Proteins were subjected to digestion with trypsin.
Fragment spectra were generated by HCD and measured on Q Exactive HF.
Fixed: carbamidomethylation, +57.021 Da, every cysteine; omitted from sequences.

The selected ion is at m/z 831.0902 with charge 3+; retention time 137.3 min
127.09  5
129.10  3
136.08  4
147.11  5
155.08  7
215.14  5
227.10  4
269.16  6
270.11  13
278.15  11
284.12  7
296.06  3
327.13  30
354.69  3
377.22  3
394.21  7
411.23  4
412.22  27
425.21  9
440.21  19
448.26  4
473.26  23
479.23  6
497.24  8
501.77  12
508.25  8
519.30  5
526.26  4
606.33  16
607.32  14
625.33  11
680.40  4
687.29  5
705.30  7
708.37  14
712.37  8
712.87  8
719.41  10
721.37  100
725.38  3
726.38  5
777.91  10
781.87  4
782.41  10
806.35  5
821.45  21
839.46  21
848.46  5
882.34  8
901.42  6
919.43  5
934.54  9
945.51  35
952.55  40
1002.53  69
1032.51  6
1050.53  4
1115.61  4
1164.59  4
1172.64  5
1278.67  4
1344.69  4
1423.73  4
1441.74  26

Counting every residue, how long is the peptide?
Length: 25 residues.

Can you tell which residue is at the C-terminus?
Lysine, K.

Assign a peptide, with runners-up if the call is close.
T(ph)GGVQTVTLIPGDGIGPEISAAVMK
Confidence: 0.90
Other contenders: TGGVQT(ph)VTLIPGDGIGPEISAAVMK, probability 0.05

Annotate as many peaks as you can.
- internal-PG-CO, 127.09
- y1-H2O+, 129.10
- y1+, 147.11
- internal-PG, 155.08
- internal-TL, 215.14
- internal-PE, 227.10
- internal-PGD, 270.11
- y2+, 278.15
- internal-GPE, 284.12
- b3+, 296.06
- internal-PGDG, 327.13
- y3+, 377.22
- b5-H3PO4+, 425.21
- internal-PGDGI, 440.21
- y4+, 448.26
- y9++, 473.26
- internal-PGDGIG, 497.24
- y10++, 501.77
- y5+, 519.30
- b6-H3PO4+, 526.26
- y6+, 606.33
- b7-H3PO4+, 625.33
- b7-H2O+, 705.30
- y15-H2O++, 712.37
- y15-H2O++ isotope, 712.87
- y7+, 719.41
- y15++, 721.37
- b8-H3PO4+, 726.38
- y16++, 777.91
- b8-H2O+, 806.35
- b9-H3PO4+, 839.46
- y8+, 848.46
- b9-H2O+, 919.43
- y9+, 945.51
- b10-H3PO4+, 952.55
- y10+, 1002.53
- b10-H2O+, 1032.51
- b10+, 1050.53
- y11+, 1115.61
- y12+, 1172.64
- b14-H3PO4+, 1278.67
- y14+, 1344.69
- y15-H2O+, 1423.73
- y15+, 1441.74

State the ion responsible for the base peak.
m/z 721.37 is labelled y15++, which refers to the last 15 residues (PGDGIGPEISAAVMK), charge 2+.

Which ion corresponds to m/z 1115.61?
At m/z 1115.61: y11+, corresponding to the last 11 residues (IGPEISAAVMK), charge 1+.

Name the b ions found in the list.
b3 and b10.